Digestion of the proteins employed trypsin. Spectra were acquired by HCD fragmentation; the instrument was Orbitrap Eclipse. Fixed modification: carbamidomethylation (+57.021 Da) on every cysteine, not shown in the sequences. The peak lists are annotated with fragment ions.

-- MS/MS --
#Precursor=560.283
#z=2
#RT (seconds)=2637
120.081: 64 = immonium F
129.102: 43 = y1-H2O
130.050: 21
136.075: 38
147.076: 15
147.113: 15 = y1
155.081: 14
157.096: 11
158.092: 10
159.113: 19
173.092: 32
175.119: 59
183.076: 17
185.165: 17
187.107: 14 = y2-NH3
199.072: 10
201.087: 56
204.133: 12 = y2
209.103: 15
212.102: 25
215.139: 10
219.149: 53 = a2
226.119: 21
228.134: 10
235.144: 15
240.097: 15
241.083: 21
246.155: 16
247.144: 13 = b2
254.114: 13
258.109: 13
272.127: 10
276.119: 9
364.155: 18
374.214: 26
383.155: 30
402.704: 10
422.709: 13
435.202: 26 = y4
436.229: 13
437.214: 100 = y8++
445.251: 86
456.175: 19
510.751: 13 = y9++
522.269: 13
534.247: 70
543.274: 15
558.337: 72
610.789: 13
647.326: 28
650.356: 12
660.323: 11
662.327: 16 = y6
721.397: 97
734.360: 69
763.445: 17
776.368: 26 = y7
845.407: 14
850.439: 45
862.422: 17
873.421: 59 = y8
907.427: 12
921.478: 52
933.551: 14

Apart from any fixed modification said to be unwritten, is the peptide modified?
No.

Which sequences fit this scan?
VFPNQVACGK
Confidence: 99%

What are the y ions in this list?
y1, y2, y4, y6, y7, y8 and y9.